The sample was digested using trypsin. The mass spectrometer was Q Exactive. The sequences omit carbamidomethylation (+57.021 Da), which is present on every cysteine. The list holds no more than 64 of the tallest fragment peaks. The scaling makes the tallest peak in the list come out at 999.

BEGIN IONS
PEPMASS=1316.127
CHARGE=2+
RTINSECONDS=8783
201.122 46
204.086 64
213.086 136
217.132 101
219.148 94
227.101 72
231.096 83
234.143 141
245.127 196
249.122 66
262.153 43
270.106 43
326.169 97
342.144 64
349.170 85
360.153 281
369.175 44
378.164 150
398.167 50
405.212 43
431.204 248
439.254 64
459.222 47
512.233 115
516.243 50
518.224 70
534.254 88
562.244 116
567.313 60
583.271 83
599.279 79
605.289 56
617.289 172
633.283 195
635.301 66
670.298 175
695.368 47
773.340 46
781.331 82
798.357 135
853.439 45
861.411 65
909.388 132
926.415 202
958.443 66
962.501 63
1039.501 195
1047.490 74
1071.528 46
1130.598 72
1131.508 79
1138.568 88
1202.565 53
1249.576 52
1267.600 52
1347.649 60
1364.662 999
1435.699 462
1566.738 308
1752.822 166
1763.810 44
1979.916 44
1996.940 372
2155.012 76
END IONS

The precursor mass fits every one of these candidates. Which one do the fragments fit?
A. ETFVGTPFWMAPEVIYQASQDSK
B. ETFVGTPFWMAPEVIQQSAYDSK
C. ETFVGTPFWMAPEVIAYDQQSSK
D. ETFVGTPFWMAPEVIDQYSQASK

Selected: B, ETFVGTPFWMAPEVIQQSAYDSK. Matched ions (b and y): 16 for A, 19 for B, 15 for C and 15 for D.

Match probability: 0.99
Peak annotations: 213.086 (b2-H2O), 217.132 (int. PF-CO), 227.101 (int. PE), 231.096 (b2), 234.143 (y2), 245.127 (int. PF), 249.122 (int. TF), 326.169 (int. PEV), 349.170 (y3), 360.153 (b3-H2O), 378.164 (b3), 405.212 (int. TFVG), 431.204 (int. PFW), 439.254 (int. PEVI), 459.222 (b4-H2O), 512.233 (y4), 516.243 (b5-H2O), 534.254 (b5), 562.244 (int. PFWM), 567.313 (int. PEVIQ), 583.271 (y5), 617.289 (b6-H2O), 633.283 (int. PFWMA), 635.301 (b6), 670.298 (y6), 695.368 (int. PEVIQQ), 781.331 (y7-NH3), 798.357 (y7), 861.411 (b8-H2O), 909.388 (y8-NH3), 926.415 (y8), 1039.501 (y9), 1047.490 (b9-H2O), 1138.568 (y10), 1249.576 (b11-H2O), 1364.662 (y12), 1435.699 (y13), 1566.738 (y14), 1752.822 (y15), 1979.916 (y17-NH3), 1996.940 (y17), 2155.012 (y19)